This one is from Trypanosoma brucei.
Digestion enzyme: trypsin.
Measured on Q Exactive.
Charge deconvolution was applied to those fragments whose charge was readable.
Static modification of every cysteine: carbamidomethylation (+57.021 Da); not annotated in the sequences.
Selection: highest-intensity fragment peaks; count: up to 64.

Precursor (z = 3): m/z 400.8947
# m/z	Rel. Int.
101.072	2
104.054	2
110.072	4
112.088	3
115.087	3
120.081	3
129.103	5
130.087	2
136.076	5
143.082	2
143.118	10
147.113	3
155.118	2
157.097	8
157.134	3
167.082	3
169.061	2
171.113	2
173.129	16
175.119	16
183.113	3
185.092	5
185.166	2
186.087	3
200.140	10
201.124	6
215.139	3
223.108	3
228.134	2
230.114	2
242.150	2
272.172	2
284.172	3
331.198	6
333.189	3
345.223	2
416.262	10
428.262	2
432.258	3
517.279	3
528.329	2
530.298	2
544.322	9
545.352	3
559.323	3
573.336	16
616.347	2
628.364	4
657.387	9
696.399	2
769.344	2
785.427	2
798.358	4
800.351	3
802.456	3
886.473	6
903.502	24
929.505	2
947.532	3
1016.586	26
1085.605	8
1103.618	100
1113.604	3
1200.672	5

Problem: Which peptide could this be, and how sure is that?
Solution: PSITQETLRR
Certainty: confident

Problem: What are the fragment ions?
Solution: [(175.119, "y1"), (545.352, "y4"), (802.456, "y6"), (903.502, "y7"), (1016.586, "y8"), (1103.618, "y9"), (185.092, "b2"), (528.329, "y4-NH3"), (785.427, "y6-NH3"), (886.473, "y7-NH3"), (1085.605, "y9-H2O"), (167.082, "b2-H2O"), (157.097, "a2"), (1200.672, "prec"), (173.129, "SI-CO internal"), (183.113, "SI-H2O internal"), (201.124, "SI internal"), (215.139, "IT internal"), (230.114, "TQ internal"), (101.072, "Q immonium"), (112.088, "R-NH3 immonium")]

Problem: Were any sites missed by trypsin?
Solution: Number missed: 1, directly after R9.

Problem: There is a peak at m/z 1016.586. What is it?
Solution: The ion observed at m/z 1016.586 is y8. It represents the last 8 residues (ITQETLRR), charge 1+.

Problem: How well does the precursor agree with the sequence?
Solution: Expected m/z 400.8947; deviation 0.0 ppm.